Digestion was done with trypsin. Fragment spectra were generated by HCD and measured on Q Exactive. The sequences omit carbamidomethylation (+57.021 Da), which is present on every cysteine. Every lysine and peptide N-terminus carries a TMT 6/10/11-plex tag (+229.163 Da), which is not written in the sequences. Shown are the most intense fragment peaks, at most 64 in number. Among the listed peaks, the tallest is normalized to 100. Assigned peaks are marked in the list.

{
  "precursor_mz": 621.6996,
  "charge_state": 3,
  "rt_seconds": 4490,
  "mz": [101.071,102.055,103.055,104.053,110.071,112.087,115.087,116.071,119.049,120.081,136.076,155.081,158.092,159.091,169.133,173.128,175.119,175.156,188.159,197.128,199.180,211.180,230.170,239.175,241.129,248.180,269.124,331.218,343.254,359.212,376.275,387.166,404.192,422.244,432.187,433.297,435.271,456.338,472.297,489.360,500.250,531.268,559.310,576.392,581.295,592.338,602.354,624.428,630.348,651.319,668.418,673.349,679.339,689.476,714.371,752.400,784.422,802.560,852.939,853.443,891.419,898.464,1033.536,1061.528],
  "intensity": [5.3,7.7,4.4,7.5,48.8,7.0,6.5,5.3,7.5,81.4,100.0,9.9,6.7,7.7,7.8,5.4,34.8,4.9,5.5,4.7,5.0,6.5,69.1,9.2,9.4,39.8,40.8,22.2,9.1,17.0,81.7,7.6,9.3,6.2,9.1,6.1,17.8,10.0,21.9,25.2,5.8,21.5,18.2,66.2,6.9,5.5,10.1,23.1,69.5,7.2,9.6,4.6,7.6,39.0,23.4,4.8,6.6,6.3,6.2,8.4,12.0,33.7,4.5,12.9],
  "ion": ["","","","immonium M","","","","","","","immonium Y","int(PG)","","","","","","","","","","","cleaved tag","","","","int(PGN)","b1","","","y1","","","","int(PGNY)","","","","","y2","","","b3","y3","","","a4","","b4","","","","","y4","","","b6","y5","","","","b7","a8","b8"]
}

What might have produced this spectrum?
TPMAPGNYLISIK, secure, 99%

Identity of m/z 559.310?
The identity of the m/z 559.310 peak is b3: the first 3 residues (TPM), charge 1+.

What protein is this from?
Filamin B (FLNB, A0A669C9V6), residues 2459 to 2471; number of other genes with the same peptide: 1.

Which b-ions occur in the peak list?
b1, b3, b4, b6, b7 and b8.

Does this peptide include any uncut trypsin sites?
Missed cleavages: none.